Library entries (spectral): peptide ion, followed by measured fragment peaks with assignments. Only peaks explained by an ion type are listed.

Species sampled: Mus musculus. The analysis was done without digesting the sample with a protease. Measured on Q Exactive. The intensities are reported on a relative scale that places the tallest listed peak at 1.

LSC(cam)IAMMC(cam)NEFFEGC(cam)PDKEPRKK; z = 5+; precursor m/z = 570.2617
102.06 ... 0.114 imm. E
104.05 ... 0.413 imm. M
120.08 ... 0.676 imm. F
129.10 ... 0.333 y1-H2O
133.04 ... 0.268 imm. C(cam)
173.13 ... 0.073 a2
201.12 ... 0.077 b2
216.10 ... 0.063 int(NE-CO)
244.09 ... 0.067 int(NE)
249.12 ... 0.049 int(EF-CO)
275.08 ... 0.061 int(C(cam)N)
277.12 ... 0.059 int(EF)
292.08 ... 0.043 int(MC(cam))
341.18 ... 0.042 int(PDK)
343.14 ... 0.069 b3-H2O
361.15 ... 0.090 b3
404.12 ... 0.074 int(C(cam)NE)
432.19 ... 0.075 int(SC(cam)IA)
474.24 ... 0.059 b4
517.28 ... 0.040 a5
528.36 ... 0.216 y4
545.28 ... 0.153 b5
676.31 ... 0.169 b6
724.66 ... 0.052 y17^3
737.36 ... 0.044 y12-NH3^2
940.95 ... 0.120 y15^2
997.57 ... 0.336 y8
1157.60 ... 0.064 y9
1214.63 ... 0.535 y10
1325.66 ... 0.180 y11-H2O
1343.67 ... 0.646 y11
1490.74 ... 1.000 y12
1637.80 ... 0.682 y13
1748.83 ... 0.165 y14-H2O
1766.85 ... 0.250 y14
2022.88 ... 0.335 y16-H2O
2040.91 ... 0.346 y16
Estimated confidence: high

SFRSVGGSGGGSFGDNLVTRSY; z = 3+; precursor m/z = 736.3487
120.08 ... 1.000 imm. F
136.08 ... 0.513 imm. Y
182.08 ... 0.097 y1
207.11 ... 0.252 a2
269.11 ... 0.074 y2
425.21 ... 0.106 y3
526.26 ... 0.383 y4
625.33 ... 0.506 y5
691.35 ... 0.096 b7
730.36 ... 0.167 parent-H2O^3
738.40 ... 0.143 y6
835.41 ... 0.128 b9
852.45 ... 0.150 y7
865.42 ... 0.083 y18^2
949.44 ... 0.127 b11
967.47 ... 0.126 y8
1007.47 ... 0.071 y9-NH3
1008.48 ... 0.075 a12
1018.47 ... 0.225 b12-H2O
1024.50 ... 0.245 y9
1036.48 ... 0.236 b12
1582.70 ... 0.199 b17
Estimated confidence: fairly high

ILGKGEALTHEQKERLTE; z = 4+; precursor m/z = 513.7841
102.06 ... 0.061 imm. E
110.07 ... 0.100 imm. H
130.05 ... 0.032 y1-H2O
186.12 ... 0.088 int(GK)
199.18 ... 0.120 a2
227.17 ... 0.029 b2
443.24 ... 0.028 y7-H2O^2
585.29 ... 0.052 y9^2
635.82 ... 0.050 y10^2
647.01 ... 0.039 y17^3
669.38 ... 0.023 b7
692.37 ... 0.039 y11^2
727.88 ... 0.050 y12^2
775.42 ... 0.023 y6
812.42 ... 0.026 y14-NH3^2
903.49 ... 0.044 y7
1032.53 ... 0.030 y8
1583.79 ... 0.071 y13
1640.82 ... 0.599 y14
1768.92 ... 0.186 y15
1807.93 ... 0.138 y16-H2O
1825.92 ... 0.761 y16
1921.00 ... 0.113 y17-H2O
1939.02 ... 1.000 y17
Estimated confidence: high

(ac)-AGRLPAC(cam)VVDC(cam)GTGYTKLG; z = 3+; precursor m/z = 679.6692
114.06 ... 0.055 b1
133.04 ... 0.227 imm. C(cam)
136.08 ... 0.285 imm. Y
159.08 ... 0.035 int(GT)
169.10 ... 0.031 int(PA)
189.12 ... 0.134 y2
201.12 ... 0.054 y4-NH3^2
230.15 ... 0.214 int(TK)
276.06 ... 0.036 int(DC(cam))
317.22 ... 0.140 y3
322.14 ... 0.032 int(TGY)
327.18 ... 0.103 b3
418.27 ... 0.111 y4
440.26 ... 0.208 b4
537.31 ... 0.073 b5
563.32 ... 0.055 y5-H2O
581.33 ... 0.048 y5
608.35 ... 0.466 b6
638.35 ... 0.128 y6
721.39 ... 0.055 y7-H2O
739.39 ... 0.087 y7
768.38 ... 1.000 b7
796.41 ... 0.177 y8
839.45 ... 0.240 a8
867.45 ... 0.956 b8
956.44 ... 0.131 y9
966.52 ... 0.338 b9
1053.46 ... 0.063 y10-H2O
1071.47 ... 0.330 y10
1081.54 ... 0.292 b10
1152.54 ... 0.053 y11-H2O
1170.54 ... 0.135 y11
1241.57 ... 0.049 b11
1456.66 ... 0.048 b14
Estimated confidence: high